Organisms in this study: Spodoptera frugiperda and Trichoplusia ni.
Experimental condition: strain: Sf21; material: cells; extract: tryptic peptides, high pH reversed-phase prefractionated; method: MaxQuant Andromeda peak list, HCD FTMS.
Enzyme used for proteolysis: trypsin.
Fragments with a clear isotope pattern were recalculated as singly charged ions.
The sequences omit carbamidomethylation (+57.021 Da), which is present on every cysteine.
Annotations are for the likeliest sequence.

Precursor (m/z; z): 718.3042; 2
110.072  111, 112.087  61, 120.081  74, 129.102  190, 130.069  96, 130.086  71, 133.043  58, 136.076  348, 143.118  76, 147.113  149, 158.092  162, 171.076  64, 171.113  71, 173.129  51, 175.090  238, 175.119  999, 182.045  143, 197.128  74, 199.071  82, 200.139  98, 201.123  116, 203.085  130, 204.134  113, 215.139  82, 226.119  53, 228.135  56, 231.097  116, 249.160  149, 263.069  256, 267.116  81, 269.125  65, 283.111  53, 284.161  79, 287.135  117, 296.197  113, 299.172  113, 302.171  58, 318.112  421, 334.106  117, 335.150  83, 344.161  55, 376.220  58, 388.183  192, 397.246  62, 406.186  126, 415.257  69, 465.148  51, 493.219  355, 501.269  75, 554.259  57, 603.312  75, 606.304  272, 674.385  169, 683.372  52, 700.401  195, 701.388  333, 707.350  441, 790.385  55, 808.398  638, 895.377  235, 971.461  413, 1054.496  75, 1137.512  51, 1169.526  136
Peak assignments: {"112.087": "imm(R-NH3)", "133.043": "imm(C(cam))", "136.076": "imm(Y)", "158.092": "y1-NH3", "173.129": "int(LS-CO)", "175.090": "a2", "175.119": "y1", "197.128": "int(TL-H2O)", "201.123": "int(LS)", "203.085": "b2", "215.139": "int(TL)", "263.069": "int(DM(ox))", "284.161": "int(TLS-H2O)", "302.171": "int(TLS)", "318.112": "b3", "334.106": "int(ADM(ox))", "335.150": "y2", "406.186": "y3", "465.148": "b4", "493.219": "y4", "606.304": "y5", "707.350": "y6", "790.385": "y7-H2O", "808.398": "y7", "971.461": "y8", "1054.496": "y9-CH4SO", "1169.526": "y10-CH4SO"}
What it could be:
1. MADM(ox)YTTLSACR [99%]
Elemental formula: C57H94N16O21S3 | Error: -0.2 ppm | Intensity explained: 60% | Bond coverage: 10 of 11 | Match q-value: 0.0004 | Order taken from the database: M1-A2